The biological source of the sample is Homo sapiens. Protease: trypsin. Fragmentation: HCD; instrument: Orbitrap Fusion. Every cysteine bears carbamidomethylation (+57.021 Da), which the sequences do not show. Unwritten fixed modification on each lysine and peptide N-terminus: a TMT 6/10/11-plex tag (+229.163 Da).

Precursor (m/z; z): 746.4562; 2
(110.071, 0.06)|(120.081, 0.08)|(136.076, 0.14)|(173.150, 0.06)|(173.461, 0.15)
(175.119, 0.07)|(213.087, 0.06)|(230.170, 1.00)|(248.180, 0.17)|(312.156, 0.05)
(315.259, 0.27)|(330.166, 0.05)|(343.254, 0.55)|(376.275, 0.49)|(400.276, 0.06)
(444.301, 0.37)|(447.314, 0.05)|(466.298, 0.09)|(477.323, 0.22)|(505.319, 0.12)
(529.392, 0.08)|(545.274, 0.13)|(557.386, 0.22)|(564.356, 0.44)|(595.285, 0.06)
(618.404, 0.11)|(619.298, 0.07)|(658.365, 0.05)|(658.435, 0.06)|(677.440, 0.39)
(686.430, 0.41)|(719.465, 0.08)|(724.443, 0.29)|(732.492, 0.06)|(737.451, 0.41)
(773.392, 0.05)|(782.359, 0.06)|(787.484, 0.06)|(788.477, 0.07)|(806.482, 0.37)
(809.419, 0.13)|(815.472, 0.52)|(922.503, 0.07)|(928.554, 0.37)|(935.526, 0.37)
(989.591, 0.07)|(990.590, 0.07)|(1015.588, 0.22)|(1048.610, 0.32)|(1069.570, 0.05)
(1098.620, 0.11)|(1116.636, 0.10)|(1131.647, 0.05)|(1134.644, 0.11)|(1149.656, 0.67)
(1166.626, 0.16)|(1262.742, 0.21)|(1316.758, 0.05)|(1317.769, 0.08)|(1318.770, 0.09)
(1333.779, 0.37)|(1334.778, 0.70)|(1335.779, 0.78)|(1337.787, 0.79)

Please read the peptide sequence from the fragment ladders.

Precursor at m/z 746.4562 and 2+, hence neutral mass 1490.898 Da.

The y ions, taken from the C-terminus, build up from water plus a proton (19.018):
y1 376.275: +357.257 = K(+229.16)
y2 477.323: +101.048 = T
y3 564.356: +87.033 = S
y4 677.440: +113.084 = L/I
y5 806.482: +129.042 = E
y6 935.526: +129.044 = E
y7 1048.610: +113.084 = L/I
y8 1149.656: +101.046 = T
MH+ exceeds the last y ion by 342.25, corresponding to L/I with the terminal +229.16

From a start of one proton (1.007), the b ions read from the N-terminal end:
b1 343.254: +342.247 = L/I with the terminal +229.16
b2 444.301: +101.047 = T
b3 557.386: +113.085 = L/I
b4 686.430: +129.044 = E
b5 815.472: +129.042 = E
b6 928.554: +113.082 = L/I
b7 1015.588: +87.034 = S
b8 1116.636: +101.048 = T
Subtracting water and the last b ion from MH+: 357.26 = K(+229.16)

Calculated mass 1490.896 Da; matched peptide LTLEELSTK. The masses do not tell L from I, so that choice is not read from the ladders.

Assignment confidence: secure
Identified fragments: 230.170 [tag ion], 1149.656 [y8], 343.254 [b1], 815.472 [b5], 376.275 [y1], 564.356 [y3], 686.430 [b4], 737.451 [precursor-H2O++], 677.440 [y4], 806.482 [y5], 935.526 [y6], 444.301 [b2], 928.554 [b6], 1048.610 [y7], 315.259 [a1], 1015.588 [b7], 477.323 [y2], 557.386 [b3], 1098.620 [b8-H2O], 1116.636 [b8], 529.392 [a3], 788.477 [y5-H2O], 658.435 [a4], 312.156 [internal ELS-H2O], 1131.647 [y8-H2O], 330.166 [internal ELS]
Further peaks fit a co-eluting peptide: VHYENNSPFLTITSMTR/3 at m/z 747.04, with 175.119 [y1], 466.298 [b2], 595.285 [y5], 809.419 [y7], 922.503 [y8], 1069.570 [y9], 1166.626 [y10]